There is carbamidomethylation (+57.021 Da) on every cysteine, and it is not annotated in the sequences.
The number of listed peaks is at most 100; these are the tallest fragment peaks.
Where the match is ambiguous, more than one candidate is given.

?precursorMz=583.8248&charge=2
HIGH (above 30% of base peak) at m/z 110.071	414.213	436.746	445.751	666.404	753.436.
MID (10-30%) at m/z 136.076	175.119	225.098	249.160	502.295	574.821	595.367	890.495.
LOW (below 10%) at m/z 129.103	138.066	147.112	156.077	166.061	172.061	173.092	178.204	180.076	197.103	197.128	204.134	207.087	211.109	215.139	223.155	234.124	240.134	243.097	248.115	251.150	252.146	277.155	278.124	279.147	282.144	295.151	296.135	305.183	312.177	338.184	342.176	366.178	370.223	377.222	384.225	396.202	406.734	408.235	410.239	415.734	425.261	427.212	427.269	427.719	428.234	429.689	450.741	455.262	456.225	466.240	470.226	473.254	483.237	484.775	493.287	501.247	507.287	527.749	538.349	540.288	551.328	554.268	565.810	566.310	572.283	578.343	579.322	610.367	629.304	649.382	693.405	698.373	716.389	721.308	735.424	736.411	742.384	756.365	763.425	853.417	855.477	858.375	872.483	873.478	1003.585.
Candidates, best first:
1) YLHSAGILHR, 0.99
Modifications: none
Formula: C53H83N17O13
Error: -0.5 ppm
Order taken from the database: none
Identified fragments: 175.119 is y_1 | 312.177 is y_2 | 425.261 is y_3 | 538.349 is y_4 | 595.367 is y_5 | 666.404 is y_6 | 753.436 is y_7 | 377.222 is y_7++ | 890.495 is y_8 | 445.751 is y_8++ | 1003.585 is y_9 | 502.295 is y_9++ | 277.155 is b_2 | 414.213 is b_3 | 501.247 is b_4 | 572.283 is b_5 | 629.304 is b_6 | 742.384 is b_7 | 855.477 is b_8 | 295.151 is y_2-NH3 | 408.235 is y_3-NH3 | 578.343 is y_5-NH3 | 649.382 is y_6-NH3 | 735.424 is y_7-H2O | 736.411 is y_7-NH3 | 872.483 is y_8-H2O | 436.746 is y_8-H2O++ | 493.287 is y_9-H2O++ | 396.202 is b_3-H2O | 483.237 is b_4-H2O | 554.268 is b_5-H2O | 249.160 is a_2 | 473.254 is a_4 | 574.821 is prec-H2O++ | 197.103 is internal-HS-CO | 207.087 is internal-HS-H2O | 223.155 is internal-LH-CO | 225.098 is internal-HS | 251.150 is internal-LH | 278.124 is internal-HSA-H2O | 296.135 is internal-HSA | 338.184 is internal-LHS | 110.071 is imm. H | 136.076 is imm. Y

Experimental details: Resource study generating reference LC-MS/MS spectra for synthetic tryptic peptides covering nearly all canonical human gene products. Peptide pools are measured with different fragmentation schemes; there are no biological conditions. Conditions of this sample: run type: standard. The spectra were recorded with HCD fragmentation. No biological sample was used; the peptides were synthesised.